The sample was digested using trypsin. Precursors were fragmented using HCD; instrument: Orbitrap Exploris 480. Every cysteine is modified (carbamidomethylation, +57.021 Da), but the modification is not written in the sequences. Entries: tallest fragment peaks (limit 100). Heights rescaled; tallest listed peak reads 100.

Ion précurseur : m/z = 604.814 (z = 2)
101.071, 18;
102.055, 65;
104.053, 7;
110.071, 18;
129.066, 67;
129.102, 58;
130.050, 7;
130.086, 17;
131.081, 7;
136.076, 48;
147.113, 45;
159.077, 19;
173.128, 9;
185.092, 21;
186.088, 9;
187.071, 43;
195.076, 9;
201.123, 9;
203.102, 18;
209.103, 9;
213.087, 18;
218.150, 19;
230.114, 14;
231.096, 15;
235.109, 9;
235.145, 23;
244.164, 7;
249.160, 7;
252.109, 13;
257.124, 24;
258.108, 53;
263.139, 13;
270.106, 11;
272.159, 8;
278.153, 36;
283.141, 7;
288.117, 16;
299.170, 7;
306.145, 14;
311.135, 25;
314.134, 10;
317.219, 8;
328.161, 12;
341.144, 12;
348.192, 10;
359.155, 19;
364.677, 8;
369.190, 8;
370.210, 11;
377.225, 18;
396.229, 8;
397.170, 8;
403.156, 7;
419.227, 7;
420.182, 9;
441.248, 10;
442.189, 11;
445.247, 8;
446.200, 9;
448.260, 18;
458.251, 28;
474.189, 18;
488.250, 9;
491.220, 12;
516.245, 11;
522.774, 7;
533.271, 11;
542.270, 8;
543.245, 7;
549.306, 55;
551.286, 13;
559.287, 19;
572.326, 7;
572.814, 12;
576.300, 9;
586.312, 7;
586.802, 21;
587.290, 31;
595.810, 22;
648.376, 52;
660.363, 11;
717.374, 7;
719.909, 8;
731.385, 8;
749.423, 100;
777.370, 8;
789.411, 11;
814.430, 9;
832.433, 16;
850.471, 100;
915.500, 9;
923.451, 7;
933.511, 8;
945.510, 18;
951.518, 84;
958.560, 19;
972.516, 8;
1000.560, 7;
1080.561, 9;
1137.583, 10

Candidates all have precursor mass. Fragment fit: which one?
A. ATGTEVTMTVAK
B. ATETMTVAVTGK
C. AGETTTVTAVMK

(C)
Matches among the b and y ions: 7 for A, 2 for B and 14 for C.

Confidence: almost certain
Peak annotations: 850.471 -> y8 | 749.423 -> y7 | 951.518 -> y9 | 129.066 -> b2 | 102.055 -> imm. E | 129.102 -> y1-H2O | 549.306 -> y5 | 258.108 -> b3 | 648.376 -> y6 | 147.113 -> y1 | 187.071 -> internal GE | 278.153 -> y2 | 595.810 -> precursor-H2O^2+ | 185.092 -> internal TT-H2O | 359.155 -> b4 | 159.077 -> internal GE-CO | 101.071 -> a2 | 448.260 -> y4 | 377.225 -> y3 | 213.087 -> internal ET-H2O | 203.102 -> internal TT | 130.086 -> y1-NH3 | 288.117 -> internal GET | 231.096 -> internal ET | 230.114 -> a3 | 341.144 -> b4-H2O | 270.106 -> internal GET-H2O | 442.189 -> b5-H2O | 1137.583 -> y11 | 173.128 -> internal TV-CO | 1080.561 -> y10 | 201.123 -> internal TV | 272.159 -> internal VTA | 933.511 -> y9-H2O | 543.245 -> b6-H2O | 104.053 -> imm. M